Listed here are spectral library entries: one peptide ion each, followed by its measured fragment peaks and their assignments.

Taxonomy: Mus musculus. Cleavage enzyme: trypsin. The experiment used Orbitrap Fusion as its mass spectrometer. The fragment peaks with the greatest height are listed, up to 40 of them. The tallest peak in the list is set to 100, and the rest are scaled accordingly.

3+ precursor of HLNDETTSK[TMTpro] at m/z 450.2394
110.072 91 imm H
110.099 14
117.725 15
119.295 15
140.324 16
141.808 20
143.454 18
143.518 17
150.072 18
168.388 18
173.244 20
178.314 22
181.544 100
182.497 20
190.523 18
201.134 20
223.156 68 a2
233.410 19
243.933 25
251.151 81 b2
259.405 21
266.554 25
268.551 22
347.184 26 b3-H2O
349.363 23
454.617 21
480.222 71 b4
505.812 23
538.355 53 y2
609.265 29 b5
685.692 23
771.716 28
820.384 23
1277.764 27
Conf.: 98%

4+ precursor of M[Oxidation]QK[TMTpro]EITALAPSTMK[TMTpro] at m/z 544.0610
136.076 6
139.087 10
157.098 16
157.134 6 internal AL-CO
165.070 17
167.082 13
173.092 16 internal TA
185.129 6 internal AL
230.171 11
232.178 6
268.130 8
276.102 14 b2
286.177 16 internal ITA
291.685 11 y2 2+
300.179 7
305.215 29 tag ion
322.707 10
354.706 27 b3 2+
388.289 39
419.228 18 b4 2+
429.774 7
450.318 8
451.321 100 y1
454.745 6
501.324 7
517.288 9 b6-H2O 2+
535.834 8
552.807 10 b7-H2O 2+
561.369 11 internal QK[TMTpro]
561.813 12 b7 2+
562.354 15 internal K[TMTpro]E
582.362 39 y2
665.399 10 y3-H2O
683.410 17 y3
690.414 11 internal QK[TMTpro]E
693.392 6 b10-H2O 2+
734.421 10
770.442 17 y4
1760.759 6
1978.322 7
Conf.: 99%